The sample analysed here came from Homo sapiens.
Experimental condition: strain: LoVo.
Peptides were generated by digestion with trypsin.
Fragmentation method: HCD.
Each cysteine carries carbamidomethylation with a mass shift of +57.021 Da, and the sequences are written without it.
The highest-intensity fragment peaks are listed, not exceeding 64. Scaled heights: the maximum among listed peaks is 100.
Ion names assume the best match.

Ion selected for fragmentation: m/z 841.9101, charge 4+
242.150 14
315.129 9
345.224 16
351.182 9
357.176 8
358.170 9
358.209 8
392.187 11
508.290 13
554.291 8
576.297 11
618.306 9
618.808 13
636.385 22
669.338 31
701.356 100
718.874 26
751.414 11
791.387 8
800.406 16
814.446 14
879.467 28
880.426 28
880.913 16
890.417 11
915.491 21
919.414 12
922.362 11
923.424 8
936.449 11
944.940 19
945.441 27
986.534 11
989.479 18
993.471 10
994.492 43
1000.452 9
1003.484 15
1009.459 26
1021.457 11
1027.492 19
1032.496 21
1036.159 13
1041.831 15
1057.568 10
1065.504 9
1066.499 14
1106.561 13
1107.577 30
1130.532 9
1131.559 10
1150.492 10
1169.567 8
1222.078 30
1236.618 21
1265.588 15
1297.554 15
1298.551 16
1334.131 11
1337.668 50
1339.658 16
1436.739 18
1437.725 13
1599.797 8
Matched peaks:
GAL internal: 242.15
y3: 345.22
IDQ internal: 357.18
y4: 508.29
y9²⁺: 554.29
y10²⁺: 618.81
y5: 636.39
y11²⁺: 669.34
y12²⁺: 718.87
y6: 751.41
y13-H2O²⁺: 791.39
y13²⁺: 800.41
y7: 879.47
y14²⁺: 880.43
y15²⁺: 944.94
y15²⁺ 13C: 945.44
y8: 994.49
y16-H2O²⁺: 1000.45
y16²⁺: 1009.46
y27³⁺: 1027.49
b11: 1106.56
y9: 1107.58
y21²⁺: 1222.08
y10: 1236.62
y22²⁺: 1265.59
y23²⁺: 1334.13
y11: 1337.67
y12: 1436.74
y13: 1599.80
Proposed peptide: (+43.01)-GAIDAKVHSPSGALEECYVTEIDQDKYAVR - 80% or GAIDAK(+43.01)VHSPSGALEECYVTEIDQDKYAVR - 20%
Protein: Filamin-A (FLNA, P21333); Protein positions: 2362-2391